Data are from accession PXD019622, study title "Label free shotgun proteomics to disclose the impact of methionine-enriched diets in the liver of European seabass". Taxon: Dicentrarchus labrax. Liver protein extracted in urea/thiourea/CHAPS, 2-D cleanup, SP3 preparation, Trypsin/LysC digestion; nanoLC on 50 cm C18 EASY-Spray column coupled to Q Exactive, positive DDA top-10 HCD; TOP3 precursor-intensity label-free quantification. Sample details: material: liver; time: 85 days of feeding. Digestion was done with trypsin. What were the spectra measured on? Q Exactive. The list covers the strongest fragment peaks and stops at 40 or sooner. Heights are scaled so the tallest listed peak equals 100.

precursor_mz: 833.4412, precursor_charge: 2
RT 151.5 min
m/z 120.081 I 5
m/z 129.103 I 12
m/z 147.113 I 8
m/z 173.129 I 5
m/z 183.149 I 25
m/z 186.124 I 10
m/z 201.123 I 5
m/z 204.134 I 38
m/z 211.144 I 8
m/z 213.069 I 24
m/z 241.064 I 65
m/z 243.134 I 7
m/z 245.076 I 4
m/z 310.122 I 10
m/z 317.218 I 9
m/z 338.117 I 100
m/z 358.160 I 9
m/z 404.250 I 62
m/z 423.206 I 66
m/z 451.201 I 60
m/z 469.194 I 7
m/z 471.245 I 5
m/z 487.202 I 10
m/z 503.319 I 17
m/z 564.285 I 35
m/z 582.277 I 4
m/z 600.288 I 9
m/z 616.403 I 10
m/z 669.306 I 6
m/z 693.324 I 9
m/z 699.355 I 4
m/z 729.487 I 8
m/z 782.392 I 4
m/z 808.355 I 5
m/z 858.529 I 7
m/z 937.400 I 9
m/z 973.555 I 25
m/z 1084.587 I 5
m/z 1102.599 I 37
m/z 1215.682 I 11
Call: C[+39.9949]PPLLEDELLVSIGK
ID confidence: leaning, 75%
Neutral mass: 1664.868 Da
Ion assignments:
ion	m/z
y1	147.113
y2	204.134
y3	317.218
y4	404.250
y5	503.319
y6	616.403
y7	729.487
y8	858.529
y9	973.555
y10	1102.599
y11	1215.682
b2	241.064
b3	338.117
b4	451.201
b5	564.285
b6	693.324
b7	808.355
b8	937.400
y1-H2O	129.103
y2-H2O	186.124
y10-H2O	1084.587
a2	213.069
a3	310.122
a4	423.206
internal SI-CO	173.129
internal PL-CO	183.149
internal SI	201.123
internal PL	211.144
internal LE	243.134
internal ED	245.076
internal LED	358.160
internal LLED	471.245
internal LEDE	487.202